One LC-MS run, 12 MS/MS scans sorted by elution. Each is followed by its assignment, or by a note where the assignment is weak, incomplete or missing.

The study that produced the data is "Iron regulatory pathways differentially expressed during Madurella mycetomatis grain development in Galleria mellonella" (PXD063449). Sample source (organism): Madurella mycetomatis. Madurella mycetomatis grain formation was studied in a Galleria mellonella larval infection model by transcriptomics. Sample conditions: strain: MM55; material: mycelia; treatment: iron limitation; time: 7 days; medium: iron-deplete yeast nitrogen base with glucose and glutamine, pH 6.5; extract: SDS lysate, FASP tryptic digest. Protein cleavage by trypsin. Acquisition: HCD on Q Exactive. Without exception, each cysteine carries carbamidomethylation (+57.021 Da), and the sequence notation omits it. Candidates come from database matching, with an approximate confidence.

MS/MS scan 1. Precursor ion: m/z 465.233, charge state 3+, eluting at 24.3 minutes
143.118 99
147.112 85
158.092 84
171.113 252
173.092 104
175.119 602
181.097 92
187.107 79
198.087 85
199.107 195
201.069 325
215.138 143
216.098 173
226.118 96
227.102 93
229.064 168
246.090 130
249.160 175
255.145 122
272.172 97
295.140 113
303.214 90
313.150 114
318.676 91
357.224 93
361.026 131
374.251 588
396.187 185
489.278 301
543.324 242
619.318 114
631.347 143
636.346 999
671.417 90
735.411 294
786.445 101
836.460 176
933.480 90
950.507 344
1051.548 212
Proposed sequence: MNPTNTVFDAKR - 99%
Calculated mass: 1392.6820 Da; Measured neutral mass: 1392.677 Da; Order not shown by the fragments: M1-N2
Peak identities: y1-NH3 at 158.092, int. PT-CO at 171.113, y1 at 175.119, int. PT-H2O at 181.097, int. TN-H2O at 198.087, int. PT at 199.107, int. TN at 216.098, b2-NH3 at 229.064, b2 at 246.090, int. NPT-H2O at 295.140, y2 at 303.214, int. NPT at 313.150, y5++ at 318.676, y3-NH3 at 357.224, y3 at 374.251, y4 at 489.278, y5-NH3 at 619.318, y5 at 636.346, y6 at 735.411, y7 at 836.460, y8-NH3 at 933.480, y8 at 950.507, y9 at 1051.548

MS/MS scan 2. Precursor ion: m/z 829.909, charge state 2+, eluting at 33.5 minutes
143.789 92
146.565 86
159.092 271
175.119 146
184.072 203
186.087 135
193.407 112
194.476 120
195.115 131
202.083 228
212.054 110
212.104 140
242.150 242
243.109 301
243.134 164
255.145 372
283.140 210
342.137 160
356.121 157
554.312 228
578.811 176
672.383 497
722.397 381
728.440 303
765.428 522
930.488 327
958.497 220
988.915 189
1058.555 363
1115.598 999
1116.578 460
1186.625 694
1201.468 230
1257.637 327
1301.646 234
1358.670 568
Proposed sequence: GGSVGDAGGASDRVVNQL - 90%
Calculated mass: 1657.8020 Da; Measured neutral mass: 1657.803 Da; Order not shown by the fragments: G1-S3, G9-A10, S11-D12, R13-L18
Peak identities: b3-H2O at 184.072, int. AGG at 186.087, b3 at 202.083, y2-H2O at 242.150, int. NQ at 243.109, y2-NH3 at 243.134, b4-H2O at 283.140, y6 at 728.440, y8 at 930.488, y10 at 1058.555, y11 at 1115.598, y12 at 1186.625, y13 at 1301.646, y14 at 1358.670

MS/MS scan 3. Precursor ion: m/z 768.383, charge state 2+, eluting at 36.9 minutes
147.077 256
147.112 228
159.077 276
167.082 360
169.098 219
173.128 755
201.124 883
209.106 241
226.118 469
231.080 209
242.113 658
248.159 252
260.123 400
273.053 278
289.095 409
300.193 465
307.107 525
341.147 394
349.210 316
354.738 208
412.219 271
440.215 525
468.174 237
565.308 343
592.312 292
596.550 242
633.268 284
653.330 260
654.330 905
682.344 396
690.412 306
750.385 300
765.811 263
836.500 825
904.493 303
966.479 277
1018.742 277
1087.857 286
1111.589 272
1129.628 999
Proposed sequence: SATM[Oxidation]PQDVLEVTTK - 99%
Calculated mass: 1534.7549 Da; Measured neutral mass: 1534.751 Da; Order not shown by the fragments: S1-A2, P5-Q6, D7-V8, L9-V11
Peak identities: y1 at 147.112, b2 at 159.077, b3-H2O at 242.113, y2 at 248.159, b3 at 260.123, int. PQD at 341.147, y3 at 349.210, b5-CH4SO at 440.215, y10++ at 565.308, int. PQDVLE at 682.344, y6 at 690.412, y8 at 904.493, y10-H2O at 1111.589, y10 at 1129.628

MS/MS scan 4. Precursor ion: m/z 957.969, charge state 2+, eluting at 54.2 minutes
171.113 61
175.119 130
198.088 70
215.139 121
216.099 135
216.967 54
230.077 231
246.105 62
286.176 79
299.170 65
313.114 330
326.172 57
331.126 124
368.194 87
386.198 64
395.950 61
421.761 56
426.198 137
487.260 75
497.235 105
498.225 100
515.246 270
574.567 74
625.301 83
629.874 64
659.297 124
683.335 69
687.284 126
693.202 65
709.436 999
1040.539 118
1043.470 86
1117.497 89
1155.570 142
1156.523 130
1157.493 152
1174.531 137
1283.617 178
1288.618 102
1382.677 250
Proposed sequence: NDTLALIGYGSQGHGQGLN - 90%
Calculated mass: 1913.9232 Da; Measured neutral mass: 1913.923 Da; Order not shown by the fragments: N1-D2, L4-A5, Y9-G13, H14-N19
Peak identities: b2 at 230.077, int. TLA at 286.176, int. QGL at 299.170, b3-H2O at 313.114, b3 at 331.126, b4-H2O at 426.198, b5-H2O at 497.235, b5-NH3 at 498.225, b5 at 515.246, y6 at 625.301, y11 at 1117.497, y12-H2O at 1156.523, y12-NH3 at 1157.493, y12 at 1174.531, y14-H2O at 1382.677

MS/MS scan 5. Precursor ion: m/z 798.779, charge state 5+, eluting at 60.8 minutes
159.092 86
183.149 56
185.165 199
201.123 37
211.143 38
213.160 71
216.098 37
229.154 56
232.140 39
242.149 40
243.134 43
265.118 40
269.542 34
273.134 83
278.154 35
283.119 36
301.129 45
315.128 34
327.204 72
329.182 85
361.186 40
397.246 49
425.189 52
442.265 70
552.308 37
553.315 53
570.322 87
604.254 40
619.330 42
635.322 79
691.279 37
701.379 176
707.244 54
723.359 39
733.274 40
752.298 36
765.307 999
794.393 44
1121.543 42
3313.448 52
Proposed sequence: IVNWLDEN[Deamidated]QQATREEYEEHQKELEGVANPIM[Oxidation]MK with an M+1 precursor - 20% or IVNWLDENQQATREEYEEHQKELEGVAN[Deamidated]PIM[Oxidation]MK with an M+1 precursor - 20% or IVNWLDENQQATREEYEEHQ[Deamidated]KELEGVANPIM[Oxidation]MK with an M+1 precursor - 5% or IVNWLDENQ[Deamidated]QATREEYEEHQKELEGVANPIM[Oxidation]MK with an M+1 precursor - 5%
Measured neutral mass: 3988.859 Da (M+1 peak)
Peak identities for the first candidate: immonium W at 159.092, a2 at 185.165, b2 at 213.160, y2 at 278.154, b3 at 327.204, y3 at 425.189, y5 at 635.322

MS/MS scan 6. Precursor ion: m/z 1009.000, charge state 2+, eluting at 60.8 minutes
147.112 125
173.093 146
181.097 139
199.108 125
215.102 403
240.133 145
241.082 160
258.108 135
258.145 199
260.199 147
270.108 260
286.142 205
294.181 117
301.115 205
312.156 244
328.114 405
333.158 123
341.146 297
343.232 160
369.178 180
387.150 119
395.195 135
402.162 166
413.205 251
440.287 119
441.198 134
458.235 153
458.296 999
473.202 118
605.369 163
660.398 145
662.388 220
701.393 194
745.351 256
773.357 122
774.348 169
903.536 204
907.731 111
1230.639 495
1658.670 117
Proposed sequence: VDATANDVPDDIQGFPTIK with an M+1 precursor - 99%
Calculated mass: 2014.9848 Da; Measured neutral mass: 2015.985 Da (M+1 peak); Order not shown by the fragments: V1-D2, T4-V8, P9-D11, I12-Q13, P16-T17
Peak identities: y1 at 147.112, int. AT at 173.093, int. PT-H2O at 181.097, int. PT at 199.108, b2 at 215.102, a3 at 258.145, y2 at 260.199, b3 at 286.142, int. AND at 301.115, int. DVP at 312.156, int. PDD at 328.114, int. QGF at 333.158, y3-H2O at 343.232, b4-H2O at 369.178, int. TAND at 402.162, y4-H2O at 440.287, int. PDDI at 441.198, y4 at 458.296, y5 at 605.369, y6 at 662.388, y8 at 903.536, y11 at 1230.639

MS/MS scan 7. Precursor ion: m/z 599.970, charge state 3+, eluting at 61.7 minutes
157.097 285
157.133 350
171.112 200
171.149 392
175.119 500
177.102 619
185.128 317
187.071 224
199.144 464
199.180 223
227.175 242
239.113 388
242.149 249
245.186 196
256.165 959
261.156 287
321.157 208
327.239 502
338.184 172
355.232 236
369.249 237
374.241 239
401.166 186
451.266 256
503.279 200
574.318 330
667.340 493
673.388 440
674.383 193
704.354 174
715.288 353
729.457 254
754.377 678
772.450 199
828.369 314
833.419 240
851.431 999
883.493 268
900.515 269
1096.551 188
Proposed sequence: GFFLHTPFPSSEIYR - 90%
Calculated mass: 1796.8886 Da; Measured neutral mass: 1796.888 Da; Order not shown by the fragments: G1-F8, S11-E12
Peak identities: y1 at 175.119, a2 at 177.102, y2-NH3 at 321.157, y2 at 338.184, int. PSSE at 401.166, y3 at 451.266, y5 at 667.340, y6 at 754.377, y7-H2O at 833.419, y7 at 851.431

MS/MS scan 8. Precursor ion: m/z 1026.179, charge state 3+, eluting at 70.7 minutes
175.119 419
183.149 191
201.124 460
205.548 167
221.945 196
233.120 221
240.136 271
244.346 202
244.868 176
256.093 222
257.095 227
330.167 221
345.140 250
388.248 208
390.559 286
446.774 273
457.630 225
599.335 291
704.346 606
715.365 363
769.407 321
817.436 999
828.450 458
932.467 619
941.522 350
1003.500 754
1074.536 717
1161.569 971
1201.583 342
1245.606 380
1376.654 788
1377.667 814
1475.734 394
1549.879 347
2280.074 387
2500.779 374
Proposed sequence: TQKDELILSGN[Deamidated]SLEAVSQSAADIQQICR with an M+1 precursor - 85%
Calculated mass: 3074.5190 Da; Measured neutral mass: 3075.515 Da (M+1 peak); Order not shown by the fragments: T1-L6, S9-A15, S17-Q18, Q24-C27
Peak identities: y1 at 175.119, int. LS at 201.124, int. SLE at 330.167, int. SAAD at 345.140, y5 at 704.346, b6 at 715.365, y6 at 817.436, b7 at 828.450, y7 at 932.467, b8 at 941.522, y8 at 1003.500, y9 at 1074.536, y10 at 1161.569, y12 at 1376.654, y12 13C at 1377.667, y13 at 1475.734

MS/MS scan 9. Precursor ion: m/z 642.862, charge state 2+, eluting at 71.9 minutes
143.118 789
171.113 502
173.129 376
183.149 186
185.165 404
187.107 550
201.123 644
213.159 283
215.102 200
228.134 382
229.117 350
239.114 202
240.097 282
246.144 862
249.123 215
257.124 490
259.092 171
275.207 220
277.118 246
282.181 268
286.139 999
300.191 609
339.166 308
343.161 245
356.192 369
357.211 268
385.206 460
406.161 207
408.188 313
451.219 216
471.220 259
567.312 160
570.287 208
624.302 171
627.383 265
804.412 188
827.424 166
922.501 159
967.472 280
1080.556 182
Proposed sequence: GIDVQQVSLVIN - 85%
Calculated mass: 1283.7085 Da; Measured neutral mass: 1283.709 Da; Order not shown by the fragments: G1-I2, Q5-S8, L9-V10, I11-N12
Peak identities: a2 at 143.118, b2 at 171.113, y2-H2O at 228.134, y2-NH3 at 229.117, y2 at 246.144, int. VSL-H2O at 282.181, b3 at 286.139, int. VSL at 300.191, int. DVQ at 343.161, int. VQQ at 356.192, a4 at 357.211, b4 at 385.206, int. DVQQ at 471.220, b6-NH3 at 624.302, b8 at 827.424, b9-H2O at 922.501

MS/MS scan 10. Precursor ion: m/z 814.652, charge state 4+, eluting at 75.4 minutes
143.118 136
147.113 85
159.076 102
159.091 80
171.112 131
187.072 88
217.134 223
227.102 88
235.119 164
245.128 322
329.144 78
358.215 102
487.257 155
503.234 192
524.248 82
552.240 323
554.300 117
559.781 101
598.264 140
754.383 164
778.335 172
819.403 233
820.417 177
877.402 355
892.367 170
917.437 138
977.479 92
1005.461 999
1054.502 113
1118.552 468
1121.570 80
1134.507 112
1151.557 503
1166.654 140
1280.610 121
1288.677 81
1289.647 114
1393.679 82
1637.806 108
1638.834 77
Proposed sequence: N[Deamidated]AVEHPEVQIVAVNDPFIEPHYAEYMLK with an M+2 precursor - 90%
Calculated mass: 3252.5802 Da; Measured neutral mass: 3254.579 Da (M+2 peak); Order not shown by the fragments: N1-A2, V3-H5, P6-E7, V11-D15, P16-F17, A23-E24, Y25-L27
Peak identities: int. AV-CO at 143.118, y1 at 147.113, a2 at 159.076, int. AV at 171.112, b2 at 187.072, int. PF-CO at 217.134, int. PE at 227.102, int. HP at 235.119, int. PF at 245.128, int. VND at 329.144, int. PFI at 358.215, int. PFIE at 487.257, b9++ at 503.234, a5 at 524.248, b5 at 552.240, y4 at 554.300, b10++ at 559.781, int. PHYAE at 598.264, y6 at 754.383, b7 at 778.335, y13++ at 819.403, b8 at 877.402, y7 at 917.437, b9 at 1005.461, y8 at 1054.502, b10 at 1118.552, y9 at 1151.557, y10 at 1280.610, y11 at 1393.679, y13 at 1637.806

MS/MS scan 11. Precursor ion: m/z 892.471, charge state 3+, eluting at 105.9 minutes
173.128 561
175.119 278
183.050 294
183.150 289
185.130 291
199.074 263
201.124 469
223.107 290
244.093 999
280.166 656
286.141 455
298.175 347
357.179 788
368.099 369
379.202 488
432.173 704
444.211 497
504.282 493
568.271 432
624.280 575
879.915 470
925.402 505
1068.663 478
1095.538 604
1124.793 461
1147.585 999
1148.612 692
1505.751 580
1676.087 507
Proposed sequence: STNEILLLDVAPLSLGIETAGGMMTK with an M+1 precursor - 55%
Measured neutral mass: 2674.391 Da (M+1 peak)
Peak identities: int. PLS-H2O at 280.166, int. DVA at 286.141, int. PLS at 298.175, int. NEI at 357.179, y3 at 379.202, b4 at 432.173, y6 at 624.280, y9 at 925.402, y11 at 1095.538, y15 at 1505.751

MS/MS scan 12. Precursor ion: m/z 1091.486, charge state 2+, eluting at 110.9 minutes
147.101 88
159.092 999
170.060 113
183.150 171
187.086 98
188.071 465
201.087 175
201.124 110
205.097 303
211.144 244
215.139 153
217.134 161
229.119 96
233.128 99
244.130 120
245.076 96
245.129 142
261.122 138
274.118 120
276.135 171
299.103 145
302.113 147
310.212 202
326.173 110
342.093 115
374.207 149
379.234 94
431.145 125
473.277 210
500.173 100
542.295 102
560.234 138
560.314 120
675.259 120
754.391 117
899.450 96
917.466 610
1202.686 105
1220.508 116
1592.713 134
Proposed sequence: YPIVSIEDPFAEDDWEAW - 90%
Calculated mass: 2180.9579 Da; Measured neutral mass: 2180.957 Da; Order not shown by the fragments: Y1-P2, I6-D8, P9-E16
Peak identities: immonium W at 159.092, int. PI-CO at 183.150, y1-H2O at 187.086, int. AE at 201.087, int. SI at 201.124, y1 at 205.097, int. PI at 211.144, int. PF-CO at 217.134, a2 at 233.128, int. ED at 245.076, int. PF at 245.129, b2 at 261.122, int. DW-CO at 274.118, y2 at 276.135, int. DW at 302.113, int. PIV at 310.212, b3 at 374.207, int. AEDD at 431.145, b4 at 473.277, b5-H2O at 542.295, int. PFAED at 560.234, b5 at 560.314, int. PFAEDD at 675.259, b8-H2O at 899.450, b8 at 917.466